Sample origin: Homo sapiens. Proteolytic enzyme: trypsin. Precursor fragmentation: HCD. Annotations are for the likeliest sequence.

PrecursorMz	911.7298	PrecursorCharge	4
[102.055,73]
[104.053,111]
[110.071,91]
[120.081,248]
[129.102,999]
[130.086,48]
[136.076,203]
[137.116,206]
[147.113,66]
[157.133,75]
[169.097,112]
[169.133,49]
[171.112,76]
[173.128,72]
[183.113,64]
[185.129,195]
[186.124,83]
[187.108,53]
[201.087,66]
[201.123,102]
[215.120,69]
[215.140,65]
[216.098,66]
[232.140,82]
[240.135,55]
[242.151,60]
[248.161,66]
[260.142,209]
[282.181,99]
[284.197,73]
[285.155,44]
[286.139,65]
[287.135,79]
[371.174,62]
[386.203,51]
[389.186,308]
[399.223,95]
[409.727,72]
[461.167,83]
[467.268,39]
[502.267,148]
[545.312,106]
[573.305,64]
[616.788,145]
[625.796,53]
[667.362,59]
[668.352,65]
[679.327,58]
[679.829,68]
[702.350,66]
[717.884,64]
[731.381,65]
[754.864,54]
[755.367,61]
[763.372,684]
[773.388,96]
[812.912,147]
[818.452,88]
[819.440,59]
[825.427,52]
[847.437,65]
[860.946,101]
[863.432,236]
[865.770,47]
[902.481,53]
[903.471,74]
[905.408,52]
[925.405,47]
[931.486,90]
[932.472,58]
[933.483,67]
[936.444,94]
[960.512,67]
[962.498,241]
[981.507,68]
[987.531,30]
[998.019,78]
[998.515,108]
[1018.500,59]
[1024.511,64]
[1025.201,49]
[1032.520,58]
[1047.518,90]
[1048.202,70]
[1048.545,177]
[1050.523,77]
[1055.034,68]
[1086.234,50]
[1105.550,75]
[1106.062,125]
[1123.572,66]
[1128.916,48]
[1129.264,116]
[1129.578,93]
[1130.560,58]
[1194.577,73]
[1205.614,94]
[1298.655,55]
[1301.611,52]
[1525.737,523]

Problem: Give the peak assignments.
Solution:
- E immonium, 102.055
- M immonium, 104.053
- F immonium, 120.081
- y1-H2O, 129.102
- y1-NH3, 130.086
- Y immonium, 136.076
- y1, 147.113
- internal IA-CO, 157.133
- internal PA, 169.097
- internal LG, 171.112
- internal TV-CO, 173.128
- internal TV-H2O, 183.113
- internal IA, 185.129
- internal GK, 186.124
- internal AE, 201.087
- internal TV, 201.123
- internal TN, 216.098
- y2, 248.161
- b2, 260.142
- internal NAV, 285.155
- internal TNA, 287.135
- b3-H2O, 371.174
- internal VTNA, 386.203
- b3, 389.186
- y7²⁺, 409.727
- b4, 502.267
- a5, 545.312
- b5, 573.305
- b12²⁺, 668.352
- y11²⁺, 679.327
- y11²⁺+i, 679.829
- b6, 702.350
- b13²⁺, 717.884
- y13-NH3²⁺, 754.864
- b7-H2O, 755.367
- y13²⁺, 763.372
- b7, 773.388
- y14²⁺, 812.912
- y7, 818.452
- b15²⁺, 825.427
- b16²⁺, 860.946
- y15²⁺, 863.432
- y25³⁺, 903.471
- y8, 933.483
- b8, 936.444
- y17²⁺, 962.498
- y27³⁺, 981.507
- y18²⁺, 998.019
- y18²⁺+i, 998.515
- y28³⁺, 1024.511
- b9-NH3, 1032.520
- y9, 1047.518
- y29³⁺, 1048.202
- y29³⁺+i, 1048.545
- y19²⁺, 1055.034
- y20²⁺, 1105.550
- y20²⁺+i, 1106.062
- y31³⁺, 1128.916
- y10, 1194.577
- y22²⁺, 1205.614
- y13, 1525.737

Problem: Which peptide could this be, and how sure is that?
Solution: {"MKEIAEAYLGKTVTNAVVTVPAYFNDSQRQATK": "very high, 99%"}